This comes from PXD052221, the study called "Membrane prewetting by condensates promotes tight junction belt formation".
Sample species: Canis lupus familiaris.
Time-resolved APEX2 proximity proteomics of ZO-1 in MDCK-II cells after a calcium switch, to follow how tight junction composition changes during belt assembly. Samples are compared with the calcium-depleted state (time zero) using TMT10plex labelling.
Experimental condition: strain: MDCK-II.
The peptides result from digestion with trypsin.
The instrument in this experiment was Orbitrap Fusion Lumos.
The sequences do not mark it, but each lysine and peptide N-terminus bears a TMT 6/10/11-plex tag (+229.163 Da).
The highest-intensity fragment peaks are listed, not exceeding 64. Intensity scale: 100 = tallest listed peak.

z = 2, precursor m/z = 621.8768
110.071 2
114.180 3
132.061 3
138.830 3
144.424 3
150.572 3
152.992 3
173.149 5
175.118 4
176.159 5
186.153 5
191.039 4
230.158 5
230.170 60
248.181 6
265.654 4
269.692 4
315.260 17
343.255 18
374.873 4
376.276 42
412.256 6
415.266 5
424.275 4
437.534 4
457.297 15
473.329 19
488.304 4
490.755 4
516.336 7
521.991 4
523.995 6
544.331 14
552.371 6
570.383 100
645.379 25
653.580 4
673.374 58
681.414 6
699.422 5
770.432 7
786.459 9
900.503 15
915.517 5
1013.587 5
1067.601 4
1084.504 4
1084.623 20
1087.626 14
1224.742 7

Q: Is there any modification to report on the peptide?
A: None.

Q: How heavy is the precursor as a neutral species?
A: That works out to 1241.739 Da: (m/z − 1.00728) × 2.

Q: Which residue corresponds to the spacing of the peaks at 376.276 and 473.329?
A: Observed 97.053, residue mass 97.053, matched to proline (P).

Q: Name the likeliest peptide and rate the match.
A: LNSEPPK 0.99

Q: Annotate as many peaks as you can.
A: 230.170 is intact tag; 315.260 is a1+; 343.255 is b1+; 376.276 is y1+; 457.297 is b2+; 473.329 is y2+; 516.336 is a3+; 544.331 is b3+; 552.371 is y3-H2O+; 570.383 is y3+; 645.379 is a4+; 673.374 is b4+; 681.414 is y4-H2O+; 699.422 is y4+; 770.432 is b5+; 786.459 is y5+; 900.503 is y6+

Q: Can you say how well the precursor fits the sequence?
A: The calculated value is m/z 621.8765, and the resulting error is +0.4 ppm.

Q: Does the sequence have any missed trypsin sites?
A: None were missed.